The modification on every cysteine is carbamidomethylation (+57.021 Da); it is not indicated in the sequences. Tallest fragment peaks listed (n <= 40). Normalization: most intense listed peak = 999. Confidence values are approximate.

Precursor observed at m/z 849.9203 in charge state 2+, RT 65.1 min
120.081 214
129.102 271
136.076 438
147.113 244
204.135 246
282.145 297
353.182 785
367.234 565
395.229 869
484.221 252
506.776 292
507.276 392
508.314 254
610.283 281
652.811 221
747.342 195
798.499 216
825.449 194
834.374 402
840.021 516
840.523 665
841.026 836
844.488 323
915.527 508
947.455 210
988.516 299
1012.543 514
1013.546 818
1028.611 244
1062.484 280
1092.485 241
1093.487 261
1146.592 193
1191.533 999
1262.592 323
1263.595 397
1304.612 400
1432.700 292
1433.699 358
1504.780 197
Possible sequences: {"[Gln->pyro-Glu]-QVALIEDISHSFNDK": 0.99}
Modifications: cyclisation to pyroglutamate on the N-terminus
Theoretical neutral mass: 1697.8261 Da
Error: -0.0 ppm
Explained intensity: 37%
Bond coverage: 9 of 14
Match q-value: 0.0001
Source protein: ABC transporter (slr0864, P73758)
Residues: 323-337
Peak identities: 147.113 y1, 610.283 y5, 747.342 y6, 834.374 y7, 947.455 y8, 1062.484 y9, 1191.533 y10, 1304.612 y11, 652.811 y11++, 282.145 b3, 395.229 b4, 508.314 b5, 129.102 y1-H2O, 367.234 a4, 120.081 imm. F

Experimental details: Biological source: Synechocystis sp. PCC 6803 substr. GT-I. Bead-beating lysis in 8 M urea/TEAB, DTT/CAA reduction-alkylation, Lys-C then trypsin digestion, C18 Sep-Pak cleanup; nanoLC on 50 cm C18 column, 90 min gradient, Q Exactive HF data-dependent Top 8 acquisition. Sample details: strain: PCC 6803 substrain GT-I; material: cells; medium: BG-11; setting: turbidostat photobioreactor, artificial day-night light regime, 7% CO2. Proteins were proteolysed with trypsin. MS/MS on Q Exactive HF, fragmentation by HCD.